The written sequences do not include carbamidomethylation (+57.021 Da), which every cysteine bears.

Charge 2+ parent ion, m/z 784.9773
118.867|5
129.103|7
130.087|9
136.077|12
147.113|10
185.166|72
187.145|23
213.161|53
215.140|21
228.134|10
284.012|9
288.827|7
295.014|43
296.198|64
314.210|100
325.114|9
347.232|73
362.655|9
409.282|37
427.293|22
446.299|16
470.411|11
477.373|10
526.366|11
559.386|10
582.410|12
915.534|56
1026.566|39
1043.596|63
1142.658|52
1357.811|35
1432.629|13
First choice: IVTLVQNNQLVSLK (99%)
Mods: none
Molecular formula: C70H125N19O21
Monoisotopic mass: 1567.9297 Da
Precursor error: +6.6 ppm
Share of listed intensity explained: 81%
Bond coverage: 9 of 13
From protein: Heat shock factor protein 2 (HSF2, Q03933)
Position in protein: 182-195
Organism: Homo sapiens
Neutral mass: 1567.940 Da
Order not shown by the fragments: I1-V2, N7-Q9, S12-L13
Ion assignments:
mz,ion
129.103,y1-H2O
130.087,y1-NH3
147.113,y1
185.166,a2
187.145,int(TL-CO)
213.161,b2
215.140,int(TL)
228.134,int(VQ)
296.198,b3-H2O
314.210,b3
347.232,y3
409.282,b4-H2O
427.293,b4
446.299,y4
526.366,b5
559.386,y5
915.534,y8
1026.566,y9-NH3
1043.596,y9
1142.658,y10

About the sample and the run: Taxon: Homo sapiens. Fragmentation mode: HCD.